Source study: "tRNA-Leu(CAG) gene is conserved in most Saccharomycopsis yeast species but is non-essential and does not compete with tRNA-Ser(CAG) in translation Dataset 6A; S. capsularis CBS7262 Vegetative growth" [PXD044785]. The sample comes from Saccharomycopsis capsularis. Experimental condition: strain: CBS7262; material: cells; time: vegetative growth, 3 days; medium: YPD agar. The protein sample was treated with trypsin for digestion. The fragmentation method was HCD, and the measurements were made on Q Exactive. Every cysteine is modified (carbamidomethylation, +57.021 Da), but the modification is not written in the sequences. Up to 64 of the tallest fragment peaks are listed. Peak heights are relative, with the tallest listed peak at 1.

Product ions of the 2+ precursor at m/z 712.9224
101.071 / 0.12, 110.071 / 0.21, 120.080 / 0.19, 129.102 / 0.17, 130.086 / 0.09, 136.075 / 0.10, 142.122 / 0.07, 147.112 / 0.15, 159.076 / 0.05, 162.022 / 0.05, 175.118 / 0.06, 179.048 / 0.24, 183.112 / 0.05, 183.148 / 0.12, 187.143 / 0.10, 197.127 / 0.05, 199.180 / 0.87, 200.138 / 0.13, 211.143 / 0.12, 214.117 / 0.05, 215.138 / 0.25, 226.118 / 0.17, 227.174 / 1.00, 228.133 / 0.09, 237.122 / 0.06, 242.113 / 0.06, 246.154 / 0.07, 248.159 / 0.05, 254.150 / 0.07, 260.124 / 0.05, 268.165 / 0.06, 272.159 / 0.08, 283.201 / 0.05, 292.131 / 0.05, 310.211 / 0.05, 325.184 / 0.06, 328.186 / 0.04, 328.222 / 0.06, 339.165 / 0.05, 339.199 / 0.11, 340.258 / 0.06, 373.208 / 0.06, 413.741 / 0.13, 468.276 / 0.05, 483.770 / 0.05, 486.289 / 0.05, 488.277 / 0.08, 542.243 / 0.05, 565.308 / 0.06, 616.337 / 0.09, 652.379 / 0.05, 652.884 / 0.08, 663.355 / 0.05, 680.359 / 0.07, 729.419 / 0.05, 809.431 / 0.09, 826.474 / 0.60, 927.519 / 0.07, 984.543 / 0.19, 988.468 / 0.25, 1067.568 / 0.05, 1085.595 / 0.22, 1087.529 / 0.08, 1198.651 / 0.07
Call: LLITGTPLQNNIK
Match confidence: low, 45%
Alternatives: LLLTGTPLQNNLK (low, 45%)
Peak assignments for the first candidate: 147.11: y1, 488.28: y4, 616.34: y5, 729.42: y6, 826.47: y7, 413.74: y7(2+), 927.52: y8, 984.54: y9, 1085.60: y10, 227.17: b2, 340.26: b3, 129.10: y1-H2O, 130.09: y1-NH3, 483.77: y9-H2O(2+), 1067.57: y10-H2O, 199.18: a2, 159.08: TG internal, 183.15: PL-CO internal, 187.14: IT-CO internal, 197.13: IT-H2O internal, 200.14: NI-CO internal, 211.14: PL internal, 215.14: IT internal, 228.13: NI internal, 242.11: TGT-H2O internal, 254.15: ITG-H2O internal, 260.12: TGT internal, 272.16: ITG internal, 310.21: LIT-H2O internal, 328.22: LIT internal, 339.20: PLQ internal, 373.21: ITGT internal, 101.07: Imm-Q